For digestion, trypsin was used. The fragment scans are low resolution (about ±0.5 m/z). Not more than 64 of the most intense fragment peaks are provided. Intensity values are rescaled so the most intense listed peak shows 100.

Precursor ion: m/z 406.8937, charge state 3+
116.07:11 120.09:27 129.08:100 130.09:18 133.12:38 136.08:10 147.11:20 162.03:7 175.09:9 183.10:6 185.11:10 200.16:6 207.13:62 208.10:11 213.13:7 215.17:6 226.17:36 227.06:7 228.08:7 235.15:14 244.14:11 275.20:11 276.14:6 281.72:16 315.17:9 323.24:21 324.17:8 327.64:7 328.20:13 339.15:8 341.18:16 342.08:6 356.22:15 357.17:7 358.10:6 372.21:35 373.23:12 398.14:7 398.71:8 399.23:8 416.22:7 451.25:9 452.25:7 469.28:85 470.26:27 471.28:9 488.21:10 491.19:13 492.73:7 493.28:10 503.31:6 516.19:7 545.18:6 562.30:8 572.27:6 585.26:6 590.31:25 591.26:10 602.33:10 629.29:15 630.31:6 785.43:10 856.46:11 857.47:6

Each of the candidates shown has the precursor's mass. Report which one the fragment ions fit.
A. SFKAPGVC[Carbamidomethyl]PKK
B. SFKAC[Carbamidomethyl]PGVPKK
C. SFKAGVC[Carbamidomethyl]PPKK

Choice C (SFKAGVC[Carbamidomethyl]PPKK). Looking at matched b and y ions, we get 7 for A, 8 for B and 12 for C.

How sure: almost certain, 99%
Marked peaks: 120.09: imm. F, 129.08: y1-H2O, 147.11: y1, 207.13: a2, 235.15: b2 or y4^2, 275.20: y2, 315.17: y5^2, 372.21: y3, 373.23: y3 M+1, 416.22: b4-H2O, 451.25: y4-H2O, 469.28: y4, 470.26: y4 M+1, 491.19: b5, 493.28: y9^2, 572.27: b6-H2O, 590.31: b6, 591.26: b6 M+1, 629.29: y5, 630.31: y5 M+1, 785.43: y7, 856.46: y8, 857.47: y8 M+1